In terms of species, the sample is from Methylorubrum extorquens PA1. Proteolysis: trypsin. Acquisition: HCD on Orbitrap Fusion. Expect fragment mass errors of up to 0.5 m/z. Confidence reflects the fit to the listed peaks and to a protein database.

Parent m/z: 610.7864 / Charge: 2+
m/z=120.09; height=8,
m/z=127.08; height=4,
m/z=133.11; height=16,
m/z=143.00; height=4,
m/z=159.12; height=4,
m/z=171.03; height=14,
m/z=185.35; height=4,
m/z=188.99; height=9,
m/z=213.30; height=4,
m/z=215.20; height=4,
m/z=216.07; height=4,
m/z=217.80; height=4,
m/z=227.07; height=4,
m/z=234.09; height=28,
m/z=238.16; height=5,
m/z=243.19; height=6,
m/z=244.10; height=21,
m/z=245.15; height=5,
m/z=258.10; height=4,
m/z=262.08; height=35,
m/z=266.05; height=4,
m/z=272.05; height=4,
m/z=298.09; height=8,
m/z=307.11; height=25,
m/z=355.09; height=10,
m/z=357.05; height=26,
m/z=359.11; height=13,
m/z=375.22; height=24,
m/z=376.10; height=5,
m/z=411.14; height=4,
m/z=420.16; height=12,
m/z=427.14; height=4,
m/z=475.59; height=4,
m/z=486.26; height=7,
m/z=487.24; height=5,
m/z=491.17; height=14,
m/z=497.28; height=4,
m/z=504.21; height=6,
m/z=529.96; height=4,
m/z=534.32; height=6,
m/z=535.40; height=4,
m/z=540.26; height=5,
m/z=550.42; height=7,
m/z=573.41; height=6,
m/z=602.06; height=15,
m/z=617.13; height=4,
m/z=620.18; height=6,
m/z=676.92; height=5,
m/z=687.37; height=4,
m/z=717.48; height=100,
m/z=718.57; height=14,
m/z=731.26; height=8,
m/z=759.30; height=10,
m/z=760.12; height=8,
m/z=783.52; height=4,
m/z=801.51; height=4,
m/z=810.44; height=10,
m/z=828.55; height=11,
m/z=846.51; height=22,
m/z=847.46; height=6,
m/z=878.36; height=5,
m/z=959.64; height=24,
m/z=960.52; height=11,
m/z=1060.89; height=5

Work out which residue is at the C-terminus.
K (lysine).

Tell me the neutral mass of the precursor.
Evaluating 2 × (m/z − 1.00728) gives 1219.558 Da.

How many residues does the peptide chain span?
The peptide is 10 residues long.

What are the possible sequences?
C[Carbamidomethyl]TLEPEALC[Carbamidomethyl]K (confidence 99%)

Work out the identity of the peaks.
133.11 = a1 | 234.09 = a2 | 244.10 = b2-H2O | 262.08 = b2 | 307.11 = y2 | 357.05 = b3-H2O | 359.11 = y6++ | 375.22 = b3 | 376.10 = b3 13C | 420.16 = y3 | 486.26 = b4-H2O | 491.17 = y4 | 504.21 = b4 | 602.06 = precursor-H2O++ | 620.18 = y5 | 717.48 = y6 | 718.57 = y6 13C | 801.51 = b7 | 828.55 = y7-H2O | 846.51 = y7 | 847.46 = y7 13C | 959.64 = y8 | 960.52 = y8 13C

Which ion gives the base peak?
At m/z 717.48: y6, corresponding to the last 6 residues (PEALCK), charge 1+.